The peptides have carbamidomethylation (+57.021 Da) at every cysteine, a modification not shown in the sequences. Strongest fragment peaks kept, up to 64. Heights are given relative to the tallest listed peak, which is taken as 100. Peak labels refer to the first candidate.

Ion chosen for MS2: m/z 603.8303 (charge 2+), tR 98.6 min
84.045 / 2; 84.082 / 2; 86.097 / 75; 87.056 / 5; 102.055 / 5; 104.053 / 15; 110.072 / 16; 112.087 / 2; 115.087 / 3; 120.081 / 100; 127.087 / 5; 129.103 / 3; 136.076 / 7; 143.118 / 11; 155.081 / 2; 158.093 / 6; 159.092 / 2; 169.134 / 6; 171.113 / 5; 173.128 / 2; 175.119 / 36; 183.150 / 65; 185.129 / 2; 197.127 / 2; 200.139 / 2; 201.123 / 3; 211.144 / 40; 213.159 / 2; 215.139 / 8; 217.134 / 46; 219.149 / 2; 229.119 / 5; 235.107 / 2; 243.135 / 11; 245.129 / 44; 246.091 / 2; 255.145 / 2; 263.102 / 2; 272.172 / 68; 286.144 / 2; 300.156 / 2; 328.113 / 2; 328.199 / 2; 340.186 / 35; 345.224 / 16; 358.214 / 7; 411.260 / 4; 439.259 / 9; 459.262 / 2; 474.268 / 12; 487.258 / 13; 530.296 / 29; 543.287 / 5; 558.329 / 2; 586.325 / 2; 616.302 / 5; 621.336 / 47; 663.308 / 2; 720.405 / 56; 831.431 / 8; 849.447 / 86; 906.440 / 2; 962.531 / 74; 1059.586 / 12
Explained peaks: 120.081 -> imm F, 849.447 -> y7, 86.097 -> imm L/I, 962.531 -> y8, 183.150 -> PL-CO internal, 720.405 -> y6, 621.336 -> y5, 217.134 -> a2, 245.129 -> b2, 211.144 -> PL internal, 175.119 -> y1, 340.186 -> PLE internal, 530.296 -> y9^2, 345.224 -> y3, 487.258 -> b4, 474.268 -> y4, 1059.586 -> y9, 243.135 -> LE internal, 143.118 -> AV-CO internal, 439.259 -> PLEV internal, 215.139 -> LE-CO internal, 831.431 -> y7-H2O, 358.214 -> b3, 158.093 -> y1-NH3, 171.113 -> AV internal, 102.055 -> imm E, 229.119 -> EV internal, 201.123 -> EV-CO internal, 558.329 -> a5, 459.262 -> a4, 112.087 -> imm R-NH3, 84.045 -> imm E-H2O, 586.325 -> b5, 328.199 -> y3-NH3, 300.156 -> EAV internal
Sequence: FPLEVFEAVR (prob. 0.99)
Modified residues: none
Molecular formula: C58H87N13O15
Theoretical neutral mass: 1205.6445 Da
Explained intensity: 83%
Bonds covered: 8 of 9
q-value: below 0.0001
Protein: NADH:flavin oxidoreductase/NADH oxidase (Pden_0720, A1AZY8)
Position in protein: 212-221

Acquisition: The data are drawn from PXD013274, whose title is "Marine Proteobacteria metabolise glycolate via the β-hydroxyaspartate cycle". The sample was prepared from Paracoccus denitrificans PD1222. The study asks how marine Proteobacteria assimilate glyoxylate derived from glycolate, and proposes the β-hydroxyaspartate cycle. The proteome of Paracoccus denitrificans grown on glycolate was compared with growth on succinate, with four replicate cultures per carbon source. Sample conditions: strain: PD1222; material: cells; time: mid-exponential phase; extract: SDS lysate, tryptic peptides (SP3). Enzymatic digestion was performed using trypsin. The instrument was Q Exactive.